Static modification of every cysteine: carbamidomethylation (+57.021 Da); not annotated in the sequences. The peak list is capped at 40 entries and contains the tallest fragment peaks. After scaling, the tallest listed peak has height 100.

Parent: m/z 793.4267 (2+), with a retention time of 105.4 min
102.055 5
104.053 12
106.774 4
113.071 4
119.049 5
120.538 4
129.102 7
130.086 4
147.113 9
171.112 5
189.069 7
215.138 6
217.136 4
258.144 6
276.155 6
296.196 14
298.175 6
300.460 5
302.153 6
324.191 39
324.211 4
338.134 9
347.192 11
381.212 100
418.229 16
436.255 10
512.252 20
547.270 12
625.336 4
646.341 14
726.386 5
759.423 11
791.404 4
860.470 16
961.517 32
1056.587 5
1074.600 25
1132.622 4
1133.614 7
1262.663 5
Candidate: (pyro)-QVIGMLTTLVEAAEK (confident, 99%)
Formula: C70H120N16O23S; Bonds covered: 12 of 14; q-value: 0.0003; Taxon: Mus musculus; Precursor neutral mass: 1584.839 Da
Labelled peaks:
| m/z | ion |
|---|---|
| 147.11 | y1 +K |
| 276.16 | y2 +E |
| 347.19 | y3 +A |
| 418.23 | y4 +A |
| 547.27 | y5 +E |
| 646.34 | y6 +V |
| 759.42 | y7 +L |
| 860.47 | y8 +T |
| 961.52 | y9 +T |
| 1074.60 | y10 +L |
| 1262.66 | y12 +GM |
| 324.19 | b3 +(pyro)-QVI |
| 381.21 | b4 +G |
| 512.25 | b5 +M |
| 625.34 | b6 +L |
| 726.39 | b7 +T |
| 129.10 | y1-H2O |
| 130.09 | y1-NH3 |
| 258.14 | y2-H2O |
| 1056.59 | y10-H2O |
| 296.20 | a3 |
| 171.11 | int IG |
| 189.07 | int GM |
| 215.14 | int LT |
| 302.15 | int IGM |
| 102.06 | imm(E) |
| 104.05 | imm(M) |

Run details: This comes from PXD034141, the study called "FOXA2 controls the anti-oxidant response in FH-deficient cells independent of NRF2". This sample is of Mus musculus origin. Experimental condition: strain: Fh1-/- clone 1 cell line; material: cells; genotype: Fh1 knockout; time: 48 hours culture; extract: RIME immunoprecipitation, on-bead tryptic digest. For digestion, trypsin was used. Spectra were recorded on Q Exactive HF using HCD fragmentation.